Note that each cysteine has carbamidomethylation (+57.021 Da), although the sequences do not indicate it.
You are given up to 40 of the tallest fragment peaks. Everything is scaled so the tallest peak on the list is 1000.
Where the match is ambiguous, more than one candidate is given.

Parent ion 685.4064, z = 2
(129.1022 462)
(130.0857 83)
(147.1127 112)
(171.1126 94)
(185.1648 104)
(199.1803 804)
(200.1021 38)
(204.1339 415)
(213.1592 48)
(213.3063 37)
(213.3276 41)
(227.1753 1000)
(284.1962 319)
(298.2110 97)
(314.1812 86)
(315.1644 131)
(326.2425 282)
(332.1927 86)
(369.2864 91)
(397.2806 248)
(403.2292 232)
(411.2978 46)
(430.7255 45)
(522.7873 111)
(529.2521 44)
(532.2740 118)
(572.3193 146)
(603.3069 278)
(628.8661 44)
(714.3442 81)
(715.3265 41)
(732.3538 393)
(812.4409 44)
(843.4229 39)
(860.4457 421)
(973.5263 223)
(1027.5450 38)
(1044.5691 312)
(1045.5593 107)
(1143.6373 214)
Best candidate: ILVALKEAEAQGK [99%]
Modified residues: none
Elemental formula: C61H108N16O19
Calculated mass: 1368.7977 Da
Mass error: +0.4 ppm
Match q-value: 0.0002
Order not shown by the fragments: none
Annotation:
(129.1022 462) y1-H2O+
(130.0857 83) y1-NH3+
(147.1127 112) y1+
(171.1126 94) internal VA
(185.1648 104) internal LV-CO
(199.1803 804) a2+
(200.1021 38) internal AQ
(204.1339 415) y2+
(213.1592 48) internal LV
(213.3063 37) unknown
(213.3276 41) unknown
(227.1753 1000) b2+
(284.1962 319) internal LVA
(298.2110 97) unknown
(314.1812 86) y3-H2O+
(315.1644 131) y3-NH3+
(326.2425 282) b3+
(332.1927 86) y3+
(369.2864 91) a4+
(397.2806 248) b4+
(403.2292 232) y4+
(411.2978 46) unknown
(430.7255 45) y8++
(522.7873 111) y10++
(529.2521 44) unknown
(532.2740 118) y5+
(572.3193 146) y11++
(603.3069 278) y6+
(628.8661 44) y12++
(714.3442 81) y7-H2O+
(715.3265 41) y7-NH3+
(732.3538 393) y7+
(812.4409 44) unknown
(843.4229 39) y8-NH3+
(860.4457 421) y8+
(973.5263 223) y9+
(1027.5450 38) y10-NH3+
(1044.5691 312) y10+
(1045.5593 107) unknown
(1143.6373 214) y11+

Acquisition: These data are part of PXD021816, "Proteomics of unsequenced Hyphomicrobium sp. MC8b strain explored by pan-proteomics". Sample from Hyphomicrobium sp. MC8b. Sample conditions: strain: MC8b; material: cells; medium: mineral minimal medium; time: exponential phase; genome: PRJEB40967. Digestion protease: trypsin. The instrument used was Q Exactive HF.